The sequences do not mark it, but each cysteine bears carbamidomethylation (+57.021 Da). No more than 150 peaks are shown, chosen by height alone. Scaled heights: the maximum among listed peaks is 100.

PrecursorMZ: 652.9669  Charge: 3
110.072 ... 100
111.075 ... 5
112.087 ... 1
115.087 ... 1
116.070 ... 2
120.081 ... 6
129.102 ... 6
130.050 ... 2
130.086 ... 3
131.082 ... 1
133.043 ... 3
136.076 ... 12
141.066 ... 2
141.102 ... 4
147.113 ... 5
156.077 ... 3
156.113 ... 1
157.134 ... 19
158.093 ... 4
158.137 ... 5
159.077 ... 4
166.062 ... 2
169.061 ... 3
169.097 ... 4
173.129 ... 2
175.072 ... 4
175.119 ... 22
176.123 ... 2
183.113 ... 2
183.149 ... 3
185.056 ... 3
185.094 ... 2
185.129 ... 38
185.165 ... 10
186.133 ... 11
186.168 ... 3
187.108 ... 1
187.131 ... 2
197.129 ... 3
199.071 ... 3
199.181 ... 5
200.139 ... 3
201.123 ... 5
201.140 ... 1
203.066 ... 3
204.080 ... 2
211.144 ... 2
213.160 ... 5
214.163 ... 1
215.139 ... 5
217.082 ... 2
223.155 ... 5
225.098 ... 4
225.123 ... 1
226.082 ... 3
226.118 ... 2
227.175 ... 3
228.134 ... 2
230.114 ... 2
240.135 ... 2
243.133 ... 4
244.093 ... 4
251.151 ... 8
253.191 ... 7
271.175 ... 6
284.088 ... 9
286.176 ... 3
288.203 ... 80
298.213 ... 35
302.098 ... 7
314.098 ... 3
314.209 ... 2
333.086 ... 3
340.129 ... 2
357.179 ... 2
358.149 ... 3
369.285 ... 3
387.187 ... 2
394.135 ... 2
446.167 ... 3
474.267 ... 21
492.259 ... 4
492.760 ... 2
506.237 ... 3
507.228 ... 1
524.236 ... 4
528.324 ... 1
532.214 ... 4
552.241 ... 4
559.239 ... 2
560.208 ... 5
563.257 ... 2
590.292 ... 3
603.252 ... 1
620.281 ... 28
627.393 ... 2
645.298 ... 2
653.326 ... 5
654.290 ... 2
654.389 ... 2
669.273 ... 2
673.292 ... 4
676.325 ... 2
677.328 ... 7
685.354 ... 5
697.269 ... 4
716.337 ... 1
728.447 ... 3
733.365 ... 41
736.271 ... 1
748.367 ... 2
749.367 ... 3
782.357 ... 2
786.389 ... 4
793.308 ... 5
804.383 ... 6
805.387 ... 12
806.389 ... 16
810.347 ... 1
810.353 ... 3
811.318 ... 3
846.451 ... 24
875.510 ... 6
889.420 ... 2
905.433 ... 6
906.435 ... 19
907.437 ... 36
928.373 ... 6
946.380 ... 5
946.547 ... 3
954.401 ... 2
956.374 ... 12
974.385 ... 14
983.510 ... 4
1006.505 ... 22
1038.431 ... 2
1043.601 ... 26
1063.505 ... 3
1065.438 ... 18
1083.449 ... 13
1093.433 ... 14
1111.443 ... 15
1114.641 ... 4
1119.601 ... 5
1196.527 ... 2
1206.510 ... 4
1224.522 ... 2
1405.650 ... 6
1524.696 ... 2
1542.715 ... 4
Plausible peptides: {"EGDLHSDGYHLLGCDLR": 0.99}
Formula: C82H125N25O29S | Calculated monoisotopic mass: 1955.8796 Da | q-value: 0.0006 | Protein: Leucine carboxyl methyltransferase 1 (LOC118278292, A0A2H1WG20) | Residues: 142-158 | Protein's organism: Spodoptera frugiperda | Order taken from the database: E1-D3, S6-G8, C14-D15
Assigned peaks:
  110.072 immonium H
  111.075 immonium H isotope
  112.087 immonium R-NH3
  133.043 immonium C(cam)
  136.076 immonium Y
  158.093 y1-NH3
  159.077 a2
  169.061 b2-H2O
  175.072 int SD-CO
  175.119 y1
  176.123 y1 isotope
  185.056 int SD-H2O
  199.181 int LL-CO
  203.066 int SD
  223.155 int LH-CO
  225.098 int HS
  227.175 int LL
  251.151 int LH
  271.175 y2-NH3
  284.088 b3-H2O
  288.203 y2
  302.098 b3
  333.086 int GCD
  358.149 int GYH
  446.167 int LGCD
  492.259 y8²⁺
  492.760 y8²⁺ isotope
  552.241 b5
  563.257 y4
  603.252 y5-NH3
  620.281 y5
  716.337 y6-NH3
  733.365 y6
  793.308 b8-H2O
  811.318 b8
  846.451 y7
  956.374 b9-H2O
  974.385 b9
  983.510 y8
  1083.449 a10
  1093.433 b10-H2O
  1111.443 b10
  1196.527 a11
  1206.510 b11-H2O
  1224.522 b11
  1405.650 y12
  1524.696 y13-H2O
  1542.715 y13

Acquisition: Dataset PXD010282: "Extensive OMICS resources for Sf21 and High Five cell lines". Species in the dataset: Spodoptera frugiperda and Trichoplusia ni. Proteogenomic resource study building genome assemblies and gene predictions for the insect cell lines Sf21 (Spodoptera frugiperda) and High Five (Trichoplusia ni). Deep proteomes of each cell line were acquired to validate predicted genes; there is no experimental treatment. The sample: strain: Sf21; material: cells; extract: tryptic peptides, high pH reversed-phase prefractionated; method: MaxQuant Andromeda peak list, HCD FTMS. Peptides were produced with trypsin as the protease. Charge deconvolution was applied to those fragments whose charge was readable.